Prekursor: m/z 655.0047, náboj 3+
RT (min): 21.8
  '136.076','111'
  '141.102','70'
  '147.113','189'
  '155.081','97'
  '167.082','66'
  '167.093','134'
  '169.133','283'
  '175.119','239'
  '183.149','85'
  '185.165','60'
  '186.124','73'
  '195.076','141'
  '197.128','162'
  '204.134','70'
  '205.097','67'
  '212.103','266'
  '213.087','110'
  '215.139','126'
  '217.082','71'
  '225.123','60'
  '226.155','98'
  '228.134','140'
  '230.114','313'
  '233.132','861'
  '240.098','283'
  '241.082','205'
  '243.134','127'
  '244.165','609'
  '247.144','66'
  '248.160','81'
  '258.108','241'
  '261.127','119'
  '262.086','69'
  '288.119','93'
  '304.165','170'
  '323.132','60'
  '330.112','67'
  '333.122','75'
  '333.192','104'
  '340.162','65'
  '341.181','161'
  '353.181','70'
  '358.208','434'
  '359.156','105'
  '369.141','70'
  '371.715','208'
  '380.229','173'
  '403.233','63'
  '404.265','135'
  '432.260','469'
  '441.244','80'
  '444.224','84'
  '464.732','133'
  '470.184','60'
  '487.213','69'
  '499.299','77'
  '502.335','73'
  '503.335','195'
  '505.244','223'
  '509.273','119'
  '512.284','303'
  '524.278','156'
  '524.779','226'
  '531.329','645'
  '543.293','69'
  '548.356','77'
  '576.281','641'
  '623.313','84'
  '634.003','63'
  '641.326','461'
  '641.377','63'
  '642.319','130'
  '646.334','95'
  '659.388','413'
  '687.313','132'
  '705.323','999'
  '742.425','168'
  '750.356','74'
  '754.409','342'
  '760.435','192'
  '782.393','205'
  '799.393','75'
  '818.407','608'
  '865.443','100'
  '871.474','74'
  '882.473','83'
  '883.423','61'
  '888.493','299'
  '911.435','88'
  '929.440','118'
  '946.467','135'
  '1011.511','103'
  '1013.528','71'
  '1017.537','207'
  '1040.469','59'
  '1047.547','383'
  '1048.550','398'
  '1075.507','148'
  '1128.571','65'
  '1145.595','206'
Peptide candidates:
  KGFVVQTQEQLEAM[Oxidation]NPK (confident, 99%)
Mods: oxidation on M14
Formula: C85H139N23O28S
Share of listed intensity explained: 65%
Protein match: Lipoprotein (VSAL_I1350, B6EKF1)
Position in protein: 41-57
Taxon: Aliivibrio salmonicida
Fragment matches: 147.11 y1; 244.17 y2; 358.21 y3; 505.24 y4; 576.28 y5; 705.32 y6; 818.41 y7; 946.47 y8; 1075.51 y9; 186.12 b2; 333.19 b3; 432.26 b4; 531.33 b5; 659.39 b6; 760.44 b7; 888.49 b8; 1017.54 b9; 509.27 b9^2; 1145.60 b10; 226.16 y2-H2O; 341.18 y3-NH3; 441.24 y4-CH4SO; 512.28 y5-CH4SO; 641.33 y6-CH4SO; 687.31 y6-H2O; 754.41 y7-CH4SO; 882.47 y8-CH4SO; 929.44 y8-NH3; 464.73 y8-H2O^2; 1011.51 y9-CH4SO; 641.38 b6-H2O; 742.43 b7-H2O; 371.72 b7-H2O^2; 871.47 b8-NH3; 1128.57 b10-NH3; 404.27 a4; 503.34 a5; 205.10 int(GF); 212.10 int(NP); 215.14 int(LE-CO); 225.12 int(LE-H2O); 228.13 int(VQ); 230.11 int(QT); 240.10 int(QE-H2O); 243.13 int(LE); 247.14 int(FV); 258.11 int(QE); 262.09 int(M[Oxidation]N); 304.17 int(GFV); 333.12 int(AM[Oxidation]N); 359.16 int(TQE); 403.23 int(GFVV); 487.21 int(QTQE)

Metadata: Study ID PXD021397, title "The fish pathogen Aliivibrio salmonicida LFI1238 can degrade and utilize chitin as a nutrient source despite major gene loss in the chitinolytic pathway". Sample organism: Aliivibrio salmonicida LFI1238. Conditions of this sample: strain: LFI1238; medium: minimal medium with 1% beta-chitin as sole carbon source; time: mid-exponential phase. The digest was prepared with trypsin. Fragmentation: HCD; instrument: Q Exactive.